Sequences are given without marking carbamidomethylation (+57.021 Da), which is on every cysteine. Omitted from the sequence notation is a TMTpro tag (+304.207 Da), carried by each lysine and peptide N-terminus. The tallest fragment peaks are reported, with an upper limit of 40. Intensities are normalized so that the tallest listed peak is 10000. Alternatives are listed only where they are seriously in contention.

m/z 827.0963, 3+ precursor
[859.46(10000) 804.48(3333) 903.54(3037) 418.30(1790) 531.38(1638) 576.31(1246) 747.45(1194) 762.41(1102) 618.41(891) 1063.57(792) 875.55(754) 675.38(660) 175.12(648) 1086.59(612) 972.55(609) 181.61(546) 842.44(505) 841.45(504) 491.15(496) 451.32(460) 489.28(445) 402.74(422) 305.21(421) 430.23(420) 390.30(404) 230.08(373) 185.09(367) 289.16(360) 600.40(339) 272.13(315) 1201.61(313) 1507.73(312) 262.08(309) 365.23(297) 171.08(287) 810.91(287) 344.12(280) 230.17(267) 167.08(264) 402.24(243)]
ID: LLSEGVCTNDNIPSVSSINR
Est. probability: 99%
Alternatives: -
PTMs: only the fixed ones; Molecular formula: C97[13C]7H176N28[15N]2O37S; Calculated monoisotopic mass: 2478.2709 Da; Mass error: -1.5 ppm; Intensity explained: 93%; Bonds covered: 18 of 19; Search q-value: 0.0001; Organism: Homo sapiens
What each peak is:
[859.46(10000)[y8] 804.48(3333)[b5] 903.54(3037)[b6] 418.30(1790)[b1] 531.38(1638)[b2] 576.31(1246)[y5] 747.45(1194)[b4] 762.41(1102)[y7] 618.41(891)[b3] 1063.57(792)[b7] 875.55(754)[a6] 675.38(660)[y6] 175.12(648)[y1] 1086.59(612)[y10] 972.55(609)[y9] 181.61(546)[?] 842.44(505)[y8-NH3] 841.45(504)[y8-H2O] 491.15(496)[internal CTND] 451.32(460)[?] 489.28(445)[y4] 402.74(422)[?] 305.21(421)[intact tag] 430.23(420)[y8++] 390.30(404)[a1] 230.08(373)[internal ND] 185.09(367)[internal PS] 289.16(360)[y2] 600.40(339)[b3-H2O] 272.13(315)[y2-NH3] 1201.61(313)[y11] 1507.73(312)[b11] 262.08(309)[internal CT] 365.23(297)[?] 171.08(287)[?] 810.91(287)[?] 344.12(280)[internal NDN] 230.17(267)[?] 167.08(264)[internal PS-H2O] 402.24(243)[y3]]

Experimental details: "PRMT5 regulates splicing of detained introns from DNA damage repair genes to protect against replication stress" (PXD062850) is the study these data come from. This sample is of Homo sapiens origin. The study asks why Merkel cell carcinoma cells are sensitive to PRMT5 inhibition. Cells were treated with a PRMT5 inhibitor for 4, 8 or 12 days and profiled by multiplexed TMT proteomics, alongside CRISPR screening and transcriptome analysis of detained intron splicing. Sample details: material: Merkel cell carcinoma cells. Digestion enzyme: trypsin. Fragment spectra were generated by HCD and measured on Orbitrap Eclipse.